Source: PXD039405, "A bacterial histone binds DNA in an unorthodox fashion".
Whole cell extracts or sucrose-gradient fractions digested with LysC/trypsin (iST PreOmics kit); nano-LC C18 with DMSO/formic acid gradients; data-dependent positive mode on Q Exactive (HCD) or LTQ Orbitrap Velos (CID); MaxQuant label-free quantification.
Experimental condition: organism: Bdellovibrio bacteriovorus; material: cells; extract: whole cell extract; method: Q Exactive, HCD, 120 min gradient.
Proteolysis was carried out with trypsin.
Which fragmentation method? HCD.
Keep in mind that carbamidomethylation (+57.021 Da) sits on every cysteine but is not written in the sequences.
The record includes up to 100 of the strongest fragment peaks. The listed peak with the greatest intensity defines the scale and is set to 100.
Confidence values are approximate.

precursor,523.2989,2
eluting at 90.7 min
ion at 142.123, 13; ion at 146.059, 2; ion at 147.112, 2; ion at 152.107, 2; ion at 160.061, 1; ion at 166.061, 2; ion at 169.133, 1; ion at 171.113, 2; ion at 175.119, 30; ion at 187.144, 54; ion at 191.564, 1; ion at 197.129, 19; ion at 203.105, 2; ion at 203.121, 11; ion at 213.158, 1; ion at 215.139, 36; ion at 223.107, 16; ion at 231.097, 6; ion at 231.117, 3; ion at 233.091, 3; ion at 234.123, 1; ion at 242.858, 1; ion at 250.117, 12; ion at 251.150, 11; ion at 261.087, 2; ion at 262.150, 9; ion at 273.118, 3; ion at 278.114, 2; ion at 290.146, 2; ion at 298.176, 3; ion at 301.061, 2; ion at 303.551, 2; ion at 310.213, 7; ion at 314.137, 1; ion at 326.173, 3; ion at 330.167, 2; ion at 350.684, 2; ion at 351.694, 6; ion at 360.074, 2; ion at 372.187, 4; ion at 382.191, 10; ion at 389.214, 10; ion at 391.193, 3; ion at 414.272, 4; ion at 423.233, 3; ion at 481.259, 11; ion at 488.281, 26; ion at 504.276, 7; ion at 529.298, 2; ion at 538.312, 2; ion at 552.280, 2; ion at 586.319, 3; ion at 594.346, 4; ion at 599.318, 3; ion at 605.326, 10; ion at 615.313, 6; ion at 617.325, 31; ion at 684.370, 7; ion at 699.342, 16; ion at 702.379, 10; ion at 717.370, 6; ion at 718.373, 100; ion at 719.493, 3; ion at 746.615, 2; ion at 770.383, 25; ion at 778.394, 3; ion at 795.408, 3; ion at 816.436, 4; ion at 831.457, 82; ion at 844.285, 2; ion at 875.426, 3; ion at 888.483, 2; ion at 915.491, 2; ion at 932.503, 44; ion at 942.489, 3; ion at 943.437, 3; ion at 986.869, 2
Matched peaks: 718.373 -> y6 | 831.457 -> y7 | 187.144 -> a2 | 932.503 -> y8 | 215.139 -> b2 | 617.325 -> y5 | 175.119 -> y1 | 488.281 -> y4 | 197.129 -> b2-H2O | 389.214 -> y3 | 310.213 -> b3-H2O | 231.097 -> internal TE | 372.187 -> y3-NH3 | 599.318 -> y5-H2O | 273.118 -> y2-NH3 | 290.146 -> y2 | 350.684 -> y6-H2O²⁺ | 330.167 -> internal TEV | 203.105 -> internal TE-CO
Hits:
  ITITEVVDR (0.99)
Mods: none; Calculated monoisotopic mass: 1044.5815 Da; Explained intensity: 62%; Bond coverage: 8 of 8; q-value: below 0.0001; Source protein: branched-chain-amino-acid transaminase (ilvE, Q6MNU9); Location: 278-286; Protein's organism: Bdellovibrio bacteriovorus; Precursor neutral mass: 1044.583 Da; Residues the ladder does not order: none
Likely interfering peptide: IHMVIVGDPTIESR [z=3] - 251.150 -> b2 | 262.150 -> y2 | 382.191 -> b3 | 391.193 -> y3 | 481.259 -> b4 | 504.276 -> y4 | 594.346 -> b5 | 605.326 -> y5 | 702.379 -> y6